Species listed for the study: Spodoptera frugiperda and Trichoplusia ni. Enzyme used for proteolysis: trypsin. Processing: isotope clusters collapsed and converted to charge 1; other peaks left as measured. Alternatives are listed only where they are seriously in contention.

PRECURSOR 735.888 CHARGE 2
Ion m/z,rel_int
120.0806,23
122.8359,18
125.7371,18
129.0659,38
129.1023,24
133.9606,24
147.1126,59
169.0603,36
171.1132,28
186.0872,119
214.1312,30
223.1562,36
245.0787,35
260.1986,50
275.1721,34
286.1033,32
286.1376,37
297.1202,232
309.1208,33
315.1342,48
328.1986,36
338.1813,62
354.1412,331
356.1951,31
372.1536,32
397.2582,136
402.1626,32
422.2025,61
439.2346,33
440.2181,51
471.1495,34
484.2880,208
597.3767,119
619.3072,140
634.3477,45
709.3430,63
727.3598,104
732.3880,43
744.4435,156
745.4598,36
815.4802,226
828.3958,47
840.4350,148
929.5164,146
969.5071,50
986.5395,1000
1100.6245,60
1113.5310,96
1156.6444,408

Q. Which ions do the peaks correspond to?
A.
m/z 147.1126: y1
m/z 260.1986: y2
m/z 397.2582: y3
m/z 484.2880: y4
m/z 597.3767: y5
m/z 744.4435: y6
m/z 815.4802: y7
m/z 929.5164: y8
m/z 986.5395: y9
m/z 1156.6444: y11
m/z 315.1342: b3
m/z 372.1536: b4
m/z 129.1023: y1-H2O
m/z 969.5071: y9-NH3
m/z 634.3477: y12-NH3 2+
m/z 169.0603: b2-H2O
m/z 297.1202: b3-H2O
m/z 354.1412: b4-H2O
m/z 171.1132: internal GL
m/z 186.0872: internal GQ
m/z 338.1813: internal LSH
m/z 356.1951: internal GQGL
m/z 120.0806: F immonium

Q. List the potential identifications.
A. EGQGLGNAFLSHIK, probability 0.99

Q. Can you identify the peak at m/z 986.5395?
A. m/z 986.5395 is labelled y9, which refers to the last 9 residues (GNAFLSHIK), charge 1+.